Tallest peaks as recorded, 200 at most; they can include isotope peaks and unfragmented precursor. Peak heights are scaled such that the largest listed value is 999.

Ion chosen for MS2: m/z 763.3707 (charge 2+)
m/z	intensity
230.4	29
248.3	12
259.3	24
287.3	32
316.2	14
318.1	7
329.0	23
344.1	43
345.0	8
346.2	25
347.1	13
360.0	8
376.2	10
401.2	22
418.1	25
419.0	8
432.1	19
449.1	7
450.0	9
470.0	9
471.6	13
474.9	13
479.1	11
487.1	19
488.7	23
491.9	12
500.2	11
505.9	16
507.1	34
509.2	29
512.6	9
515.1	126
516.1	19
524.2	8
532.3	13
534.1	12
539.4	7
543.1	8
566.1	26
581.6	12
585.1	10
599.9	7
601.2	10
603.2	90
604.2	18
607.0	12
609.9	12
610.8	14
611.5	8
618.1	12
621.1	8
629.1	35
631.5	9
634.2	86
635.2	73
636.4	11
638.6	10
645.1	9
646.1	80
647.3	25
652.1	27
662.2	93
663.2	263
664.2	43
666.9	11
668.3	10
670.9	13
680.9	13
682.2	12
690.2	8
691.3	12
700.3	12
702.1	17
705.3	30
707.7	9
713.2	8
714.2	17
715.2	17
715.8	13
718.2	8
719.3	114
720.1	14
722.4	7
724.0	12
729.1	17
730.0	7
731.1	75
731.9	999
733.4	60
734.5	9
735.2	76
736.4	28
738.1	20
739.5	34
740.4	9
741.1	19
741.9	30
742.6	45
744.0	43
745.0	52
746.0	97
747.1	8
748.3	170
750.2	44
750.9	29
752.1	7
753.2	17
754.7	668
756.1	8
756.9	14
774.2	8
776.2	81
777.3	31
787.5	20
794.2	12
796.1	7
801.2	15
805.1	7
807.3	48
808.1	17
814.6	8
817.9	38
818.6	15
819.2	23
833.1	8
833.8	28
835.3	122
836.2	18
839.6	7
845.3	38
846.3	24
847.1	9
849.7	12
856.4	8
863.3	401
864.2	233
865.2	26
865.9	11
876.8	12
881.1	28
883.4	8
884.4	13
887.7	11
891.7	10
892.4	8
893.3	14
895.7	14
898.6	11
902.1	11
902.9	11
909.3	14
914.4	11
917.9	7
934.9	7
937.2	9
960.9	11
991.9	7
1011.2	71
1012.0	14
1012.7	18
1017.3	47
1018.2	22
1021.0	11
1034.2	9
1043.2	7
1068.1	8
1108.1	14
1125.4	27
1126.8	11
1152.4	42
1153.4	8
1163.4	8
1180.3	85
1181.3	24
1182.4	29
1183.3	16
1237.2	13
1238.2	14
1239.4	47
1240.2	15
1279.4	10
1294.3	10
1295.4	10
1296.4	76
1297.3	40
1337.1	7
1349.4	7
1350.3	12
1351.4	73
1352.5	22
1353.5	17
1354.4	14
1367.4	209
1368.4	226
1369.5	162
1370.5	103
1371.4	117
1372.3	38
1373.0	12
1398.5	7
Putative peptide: (tmt)-GGGNFGGSPGYGGGR
Est. probability: 99%
Modified residues: a TMT 6/10/11-plex tag on the N-terminus
Formula: C62[13C]4H97N20[15N]O21
Precursor error: -0.3 ppm
Bond coverage: 12 of 14
From protein: Heterogeneous nuclear ribonucleoproteins A2/B1 (HNRNPA2B1, P22626)
Organism: Homo sapiens
Residues the ladder does not order: none
Peak assignments:
329.0	y4-NH3
344.1	b2
346.2	y4
401.2	b3
509.2	y5
515.1	b4
516.1	b4 M+1
566.1	y6
634.2	a5
646.1	y7-NH3
647.3	y7-NH3 M+1
662.2	b5
663.2	y7
664.2	y7 M+1
719.3	b6
720.1	b6 M+1
748.3	a7
750.2	y8
754.7	prec-H2O²⁺
776.2	b7
777.3	b7 M+1
807.3	y9
808.1	y9 M+1
835.3	a8
845.3	b8-H2O
863.3	b8
1011.2	y11
1017.3	b10
1018.2	b10 M+1
1125.4	y12
1180.3	b11
1181.3	b11 M+1
1182.4	y13
1183.3	y13 M+1
1239.4	y14
1240.2	y14 M+1
1351.4	b14
1352.5	b14 M+1

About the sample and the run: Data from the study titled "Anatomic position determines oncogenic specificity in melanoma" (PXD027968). The sample originates from Homo sapiens. Recorded for this sample: strain: WM3918; material: melanoma cells; genotype: CRKL overexpression; extract: anti-V5 immunoprecipitation; multiplexed groups: V5-tagged CRKL bait (6 replicates) and untagged CRKL control (5 replicates). Digestion was done with trypsin. The instrument was Orbitrap Fusion Lumos, and the fragmentation method was CID. Fragment masses are of low resolution, good to about 0.5 m/z.